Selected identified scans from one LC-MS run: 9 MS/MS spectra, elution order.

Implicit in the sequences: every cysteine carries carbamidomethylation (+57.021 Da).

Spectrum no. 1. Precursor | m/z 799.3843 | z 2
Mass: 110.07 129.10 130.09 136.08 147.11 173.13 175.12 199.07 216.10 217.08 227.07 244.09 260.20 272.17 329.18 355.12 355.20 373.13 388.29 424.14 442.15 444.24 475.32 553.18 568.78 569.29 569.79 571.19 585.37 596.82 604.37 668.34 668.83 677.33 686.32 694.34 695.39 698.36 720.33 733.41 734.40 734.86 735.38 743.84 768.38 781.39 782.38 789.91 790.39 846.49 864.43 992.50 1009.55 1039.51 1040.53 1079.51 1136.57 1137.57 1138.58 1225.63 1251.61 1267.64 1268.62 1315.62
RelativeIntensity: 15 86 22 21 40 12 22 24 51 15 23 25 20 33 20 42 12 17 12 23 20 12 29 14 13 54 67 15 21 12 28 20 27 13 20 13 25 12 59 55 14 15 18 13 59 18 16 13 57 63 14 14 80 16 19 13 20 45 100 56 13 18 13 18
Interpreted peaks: y1-H2O (129.10); y1-NH3 (130.09); imm(Y) (136.08); y1 (147.11); internal-QS (216.10); a2 (217.08); b2-H2O (227.07); internal-DQ (244.09); y2 (260.20); b3-H2O (355.12); b3 (373.13); y3 (388.29); b4-H2O (442.15); y4 (475.32); b5-H2O (571.19); y5 (604.37); y11-H2O++ (668.34); y11-NH3++ (668.83); y6 (733.41); y12++ (734.86); precursor-H2O++ (790.39); y7 (846.49); y8 (1009.55); y9 (1138.58); y10 (1225.63)
Proposed sequence: EDQSEYLEESKIK
Posterior probability: 99%
Other contenders: none in contention
Protein match: Heat shock protein 83 (A0A7M7GKI1) | Species: Nasonia vitripennis | Measured neutral mass: 1596.754 Da

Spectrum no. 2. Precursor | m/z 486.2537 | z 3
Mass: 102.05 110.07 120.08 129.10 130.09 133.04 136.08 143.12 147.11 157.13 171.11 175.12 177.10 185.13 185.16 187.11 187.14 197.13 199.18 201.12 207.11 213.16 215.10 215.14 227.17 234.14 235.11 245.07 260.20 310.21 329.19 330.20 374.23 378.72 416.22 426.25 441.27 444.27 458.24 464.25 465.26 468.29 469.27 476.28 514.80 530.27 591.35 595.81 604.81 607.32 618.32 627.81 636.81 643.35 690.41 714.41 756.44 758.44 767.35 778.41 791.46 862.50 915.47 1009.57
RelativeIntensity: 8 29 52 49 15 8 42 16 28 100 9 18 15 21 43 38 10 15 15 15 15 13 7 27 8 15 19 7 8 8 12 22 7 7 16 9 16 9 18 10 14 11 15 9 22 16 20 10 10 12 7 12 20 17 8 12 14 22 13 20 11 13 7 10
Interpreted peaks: imm(E) (102.05); imm(H) (110.07); y1-H2O (129.10); y1-NH3 (130.09); y1 (147.11); a2 (157.13); b2 (185.13); y2 (234.14); b8-H2O++ (416.22); y8++ (458.24); y11-CH4SO++ (604.81); y11-H2O++ (627.81); y11++ (636.81); y7-CH4SO (714.41); y7 (778.41); y8 (915.47)
Proposed sequence: AIEDIHGLM[Oxidation]NLSK
Posterior probability: 90%
Other contenders: none in contention
Protein match: Eukaryotic translation initiation factor 3 subunit A (100116055, A0A7M7GFH7) | Species: Nasonia vitripennis | Measured neutral mass: 1455.739 Da
Probable co-eluting peptide: VIAYFATVGASTKK [z=3] - b2 (213.16); y6 (591.35); y7 (690.41); y8 (791.46); y9 (862.50); y10 (1009.57)

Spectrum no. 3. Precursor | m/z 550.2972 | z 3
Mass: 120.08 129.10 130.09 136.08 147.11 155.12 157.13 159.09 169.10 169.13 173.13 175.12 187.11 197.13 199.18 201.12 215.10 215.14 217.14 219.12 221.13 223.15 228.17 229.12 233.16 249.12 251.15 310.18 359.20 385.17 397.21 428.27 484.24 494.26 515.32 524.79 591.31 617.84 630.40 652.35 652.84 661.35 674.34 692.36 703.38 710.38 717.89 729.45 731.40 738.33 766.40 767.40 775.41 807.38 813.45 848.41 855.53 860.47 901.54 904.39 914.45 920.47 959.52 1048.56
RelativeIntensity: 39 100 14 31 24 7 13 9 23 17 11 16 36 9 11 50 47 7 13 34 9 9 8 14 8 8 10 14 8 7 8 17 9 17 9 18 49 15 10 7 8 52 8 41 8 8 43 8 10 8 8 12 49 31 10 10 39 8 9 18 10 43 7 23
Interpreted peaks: y1-H2O (129.10); y1-NH3 (130.09); imm(Y) (136.08); y1 (147.11); internal-IS-CO (173.13); a2 (187.11); internal-IS (201.12); b2 (215.10); internal-VK (228.17); internal-DI (229.12); y2 (310.18); y3 (397.21); b5-H2O (484.24); y4 (494.26); y9++ (524.79); y5 (591.31); y11++ (617.84); y12-H2O++ (652.35); y12-NH3++ (652.84); y12++ (661.35); y6 (692.36); y13++ (717.89); y14-H2O++ (766.40); y14++ (775.41); y7 (807.38); y8 (920.47); y9 (1048.56)
Proposed sequence: VDISSVKLDTPPSYK
Posterior probability: 99%
Other contenders: none in contention
Protein match: transketolase (100115215, A0A7M7G1J0) | Species: Nasonia vitripennis | Measured neutral mass: 1647.870 Da

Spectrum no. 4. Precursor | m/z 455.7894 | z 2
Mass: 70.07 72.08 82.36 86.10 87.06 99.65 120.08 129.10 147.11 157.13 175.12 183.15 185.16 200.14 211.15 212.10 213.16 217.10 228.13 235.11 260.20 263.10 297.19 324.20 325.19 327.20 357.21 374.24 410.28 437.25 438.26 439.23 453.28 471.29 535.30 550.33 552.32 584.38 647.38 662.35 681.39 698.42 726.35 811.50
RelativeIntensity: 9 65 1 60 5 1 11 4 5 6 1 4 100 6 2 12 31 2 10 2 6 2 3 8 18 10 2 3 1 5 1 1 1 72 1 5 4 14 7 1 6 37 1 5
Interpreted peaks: imm(P) (70.07); imm(V) (72.08); imm(L/I) (86.10); imm(N) (87.06); y1-H2O (129.10); y1 (147.11); internal-LP-CO (183.15); a2 (185.16); internal-LN-CO (200.14); internal-LP (211.15); internal-PN (212.10); b2 (213.16); internal-LN (228.13); y2 (260.20); internal-NLP (325.19); b3 (327.20); y3-NH3 (357.21); y3 (374.24); internal-NLPN (439.23); y4-H2O (453.28); y4 (471.29); y5 (584.38); y6-NH3 (681.39); y6 (698.42); y7 (811.50)
Proposed sequence: VLNLPNIK
Posterior probability: 99%
Other contenders: none in contention
Protein match: glutathione transferase (100115470, A0A7M7TEH3) | Species: Nasonia vitripennis | Measured neutral mass: 909.564 Da

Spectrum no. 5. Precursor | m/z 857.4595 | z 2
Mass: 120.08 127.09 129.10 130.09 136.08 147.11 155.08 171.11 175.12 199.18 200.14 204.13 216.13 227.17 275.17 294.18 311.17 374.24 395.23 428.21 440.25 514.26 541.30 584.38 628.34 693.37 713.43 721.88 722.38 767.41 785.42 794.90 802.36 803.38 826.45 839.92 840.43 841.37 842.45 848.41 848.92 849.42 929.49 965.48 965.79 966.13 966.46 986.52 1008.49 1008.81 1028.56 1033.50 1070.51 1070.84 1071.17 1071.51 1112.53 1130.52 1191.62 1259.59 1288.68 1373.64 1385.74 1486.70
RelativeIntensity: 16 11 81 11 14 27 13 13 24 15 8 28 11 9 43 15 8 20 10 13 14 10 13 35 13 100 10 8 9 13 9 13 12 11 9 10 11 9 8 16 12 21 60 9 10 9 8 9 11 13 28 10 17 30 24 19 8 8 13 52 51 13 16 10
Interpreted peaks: internal-GP-CO (127.09); y1-H2O (129.10); y1-NH3 (130.09); imm(Y) (136.08); y1 (147.11); internal-GP (155.08); b2 (171.11); y2 (204.13); y3 (275.17); b4-H2O (311.17); y4 (374.24); y6 (584.38); y13++ (693.37); y7 (713.43); y14++ (721.88); y14++ M+1 (722.38); b8-H2O (767.41); b8 (785.42); y8 (842.45); y9 (929.49); y10 (1028.56); b11-H2O (1112.53); b11 (1130.52); y11 (1191.62); y12 (1288.68); y13 (1385.74)
Proposed sequence: IGTGPPYVSEEPIVAGK
Posterior probability: 99%
Other contenders: none in contention
Measured neutral mass: 1712.904 Da
Probable co-eluting peptide: KTLNPEFNETFTFK [z=2] - y2 (294.18); y3 (395.23); y8 (1033.50); y10 (1259.59); y11 (1373.64)

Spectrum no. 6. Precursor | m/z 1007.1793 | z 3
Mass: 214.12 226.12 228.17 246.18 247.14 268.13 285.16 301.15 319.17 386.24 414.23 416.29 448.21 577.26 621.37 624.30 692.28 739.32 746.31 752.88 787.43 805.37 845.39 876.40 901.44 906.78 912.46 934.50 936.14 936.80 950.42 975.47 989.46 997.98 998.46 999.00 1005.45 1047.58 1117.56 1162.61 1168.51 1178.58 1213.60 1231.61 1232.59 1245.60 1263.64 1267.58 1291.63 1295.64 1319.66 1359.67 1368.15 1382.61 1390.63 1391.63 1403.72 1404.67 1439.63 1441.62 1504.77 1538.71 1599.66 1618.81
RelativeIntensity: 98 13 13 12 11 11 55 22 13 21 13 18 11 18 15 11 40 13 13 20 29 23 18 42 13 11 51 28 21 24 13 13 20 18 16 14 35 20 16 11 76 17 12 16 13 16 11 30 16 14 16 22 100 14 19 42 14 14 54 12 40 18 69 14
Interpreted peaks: b2 (214.12); internal-APG (226.12); y2-H2O (228.17); y2 (246.18); b3-NH3 (268.13); b3 (285.16); y4 (416.29); y15++ (752.88); y8 (787.43); y27+++ (912.46); y9 (934.50); y28+++ (936.14); y10 (1047.58); y11 (1162.61); y26++ (1319.66); y27-NH3++ (1359.67); y15 (1504.77); y16 (1618.81)
Proposed sequence: NVAPGPSGLDDHLKNPGSTDLFGQADAVVK
Posterior probability: 90%
Other contenders: none in contention
Protein match: Coatomer subunit alpha (A0A7M7H8T3) | Species: Nasonia vitripennis | Measured neutral mass: 3018.516 Da
Probable co-eluting peptide: IGSGVCGDVYEAIDEEGSR [z=2] - y3 (319.17); b5 (414.23); y4 (448.21); y5 (577.26); y6 (692.28); b8 (746.31); y7 (805.37); b9 (845.39); y8 (876.40); y9 (1005.45); y10 (1168.51); y11 (1267.58); y12 (1382.61); y13 (1439.63); y14 (1599.66)

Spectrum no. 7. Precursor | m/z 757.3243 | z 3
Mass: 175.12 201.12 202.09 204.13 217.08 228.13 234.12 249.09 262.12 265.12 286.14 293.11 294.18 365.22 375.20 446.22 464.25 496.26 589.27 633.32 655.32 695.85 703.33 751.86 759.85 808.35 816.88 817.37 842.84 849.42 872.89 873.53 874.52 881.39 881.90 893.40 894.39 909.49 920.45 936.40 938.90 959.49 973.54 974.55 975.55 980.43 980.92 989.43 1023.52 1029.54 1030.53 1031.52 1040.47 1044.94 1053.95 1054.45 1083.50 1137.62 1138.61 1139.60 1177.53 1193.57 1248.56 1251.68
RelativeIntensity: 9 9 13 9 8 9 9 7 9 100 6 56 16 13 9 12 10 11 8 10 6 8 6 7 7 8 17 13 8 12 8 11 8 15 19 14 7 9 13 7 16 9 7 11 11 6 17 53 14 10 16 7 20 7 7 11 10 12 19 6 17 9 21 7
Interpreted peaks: internal-TD (217.08); internal-GVA (228.13); a2 (265.12); b2 (293.11); y2 (294.18); y3 (365.22); y4 (496.26); y9++ (589.27); y5 (633.32); y13++ (759.85); y14-NH3++ (808.35); y14++ (816.88); y15-NH3++ (872.89); y15++ (881.39); y15++ M+1 (881.90); y7 (893.40); y16++ (938.90); y17-H2O++ (980.43); y17-NH3++ (980.92); y17++ (989.43); y8 (1040.47); y18-H2O++ (1044.94); y18++ (1053.95); y18++ M+1 (1054.45); y9 (1177.53); y10 (1248.56)
Proposed sequence: YETDENNGVAHFMEHMAFK
Posterior probability: 99%
Other contenders: none in contention
Protein match: Mitochondrial-processing peptidase subunit beta (100115333, A0A7M6UG10) | Species: Nasonia vitripennis | Measured neutral mass: 2268.951 Da

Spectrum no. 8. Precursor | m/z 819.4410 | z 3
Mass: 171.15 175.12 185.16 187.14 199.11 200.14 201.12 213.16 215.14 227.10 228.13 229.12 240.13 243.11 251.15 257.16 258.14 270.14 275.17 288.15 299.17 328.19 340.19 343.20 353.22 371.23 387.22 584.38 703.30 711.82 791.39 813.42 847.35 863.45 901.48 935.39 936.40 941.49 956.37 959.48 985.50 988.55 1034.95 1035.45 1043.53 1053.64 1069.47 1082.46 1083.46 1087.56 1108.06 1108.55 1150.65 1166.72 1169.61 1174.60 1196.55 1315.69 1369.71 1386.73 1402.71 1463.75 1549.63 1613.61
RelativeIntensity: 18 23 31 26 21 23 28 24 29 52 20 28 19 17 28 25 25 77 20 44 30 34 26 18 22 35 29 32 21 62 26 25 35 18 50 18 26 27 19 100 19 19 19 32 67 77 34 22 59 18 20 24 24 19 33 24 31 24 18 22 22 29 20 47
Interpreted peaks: y2-H2O (257.16); y2-NH3 (258.14); internal-TSV-H2O (270.14); y2 (275.17); internal-TSV (288.15); internal-LEP (340.19); b3-H2O (353.22); b3 (371.23); precursor-H2O+++ (813.42); b16++ (863.45); b9 (941.49); y8 (959.48); y19++ (1043.53); y9 (1087.56); y20++ (1108.06); b11 (1169.61); y10 (1174.60); b13 (1369.71); y12 (1402.71)
Proposed sequence: KLEPTSVDAIDLSKPMQWAAQK
Posterior probability: 90%
Other contenders: none in contention
Protein match: TROVE domain-containing protein (100120795, A0A7M7G5R2) | Species: Nasonia vitripennis | Measured neutral mass: 2455.301 Da

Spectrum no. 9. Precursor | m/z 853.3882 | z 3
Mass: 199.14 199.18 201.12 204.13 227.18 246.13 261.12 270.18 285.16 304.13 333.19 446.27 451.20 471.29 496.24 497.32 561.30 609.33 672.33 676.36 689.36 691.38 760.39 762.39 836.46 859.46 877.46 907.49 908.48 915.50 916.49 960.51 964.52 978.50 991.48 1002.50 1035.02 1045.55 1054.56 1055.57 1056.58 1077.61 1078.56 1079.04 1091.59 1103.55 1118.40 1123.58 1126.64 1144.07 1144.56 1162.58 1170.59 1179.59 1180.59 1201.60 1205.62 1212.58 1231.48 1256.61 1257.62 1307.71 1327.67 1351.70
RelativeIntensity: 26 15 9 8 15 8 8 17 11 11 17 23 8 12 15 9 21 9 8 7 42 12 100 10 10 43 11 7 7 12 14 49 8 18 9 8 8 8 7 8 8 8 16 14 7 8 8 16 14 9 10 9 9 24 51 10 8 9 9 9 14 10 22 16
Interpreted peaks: internal-TV (201.12); b3 (285.16); y3 (333.19); y4 (446.27); y5 (561.30); y6-NH3 (672.33); y6 (689.36); y7 (760.39); y8 (859.46); y9 (960.51); b10 (1118.40); y10 (1123.58); y11-H2O (1162.58); y11 (1180.59); b11 (1231.48); y12 (1327.67)
Proposed sequence: GLNNDEAEDCIFGYTVAQDLSAR
Posterior probability: 99%
Other contenders: none in contention
Protein match: Fumarylacetoacetase-like C-terminal domain-containing protein (A0A7M7LK11) | Species: Nasonia vitripennis | Measured neutral mass: 2557.143 Da
Probable co-eluting peptide: VVAMSSSGRDPIVSDFANLLYEGK [z=3] - b2 (199.14); y2 (204.13); b3 (270.18); y4 (496.24); y5 (609.33); y7 (836.46); y9 (1054.56); y11 (1256.61)

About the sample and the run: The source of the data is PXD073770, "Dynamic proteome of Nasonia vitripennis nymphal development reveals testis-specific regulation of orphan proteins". Sample species: Nasonia vitripennis. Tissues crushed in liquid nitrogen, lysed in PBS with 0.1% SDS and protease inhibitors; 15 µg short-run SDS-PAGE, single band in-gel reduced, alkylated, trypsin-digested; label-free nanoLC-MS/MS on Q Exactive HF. The proteins had been digested by trypsin. Instrument | Q Exactive HF.